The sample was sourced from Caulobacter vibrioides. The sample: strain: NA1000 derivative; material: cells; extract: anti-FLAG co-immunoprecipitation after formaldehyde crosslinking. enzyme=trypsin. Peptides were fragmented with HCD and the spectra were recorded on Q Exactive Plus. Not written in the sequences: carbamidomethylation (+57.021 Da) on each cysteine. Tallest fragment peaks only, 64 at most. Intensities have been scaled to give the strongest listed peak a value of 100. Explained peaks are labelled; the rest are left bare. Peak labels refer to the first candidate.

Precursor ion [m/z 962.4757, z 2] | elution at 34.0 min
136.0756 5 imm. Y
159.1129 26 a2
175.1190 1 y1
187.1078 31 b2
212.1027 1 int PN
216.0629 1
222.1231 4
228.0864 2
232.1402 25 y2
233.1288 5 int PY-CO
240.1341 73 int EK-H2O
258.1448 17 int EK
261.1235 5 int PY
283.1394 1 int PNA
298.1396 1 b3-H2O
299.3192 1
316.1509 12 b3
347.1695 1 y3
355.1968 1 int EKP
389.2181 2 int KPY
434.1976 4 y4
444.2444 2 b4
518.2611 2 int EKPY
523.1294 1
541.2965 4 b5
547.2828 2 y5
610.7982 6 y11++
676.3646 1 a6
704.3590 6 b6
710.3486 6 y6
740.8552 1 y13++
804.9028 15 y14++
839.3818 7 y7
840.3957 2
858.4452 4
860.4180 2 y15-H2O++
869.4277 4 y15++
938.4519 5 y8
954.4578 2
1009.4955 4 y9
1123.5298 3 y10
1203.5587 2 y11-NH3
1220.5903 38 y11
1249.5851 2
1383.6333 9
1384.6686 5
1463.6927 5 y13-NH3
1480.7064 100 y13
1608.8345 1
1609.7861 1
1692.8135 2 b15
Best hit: SVEKPYPNAVEYISDGR
Match confidence: 99%
Runners-up: none close
Modifications: none
Molecular formula: C85H130N22O29
Monoisotopic mass: 1922.9374 Da
Mass error: -0.3 ppm
Matched intensity: 92%
Measured neutral mass: 1922.937 Da
Order not shown by the fragments: S1-V2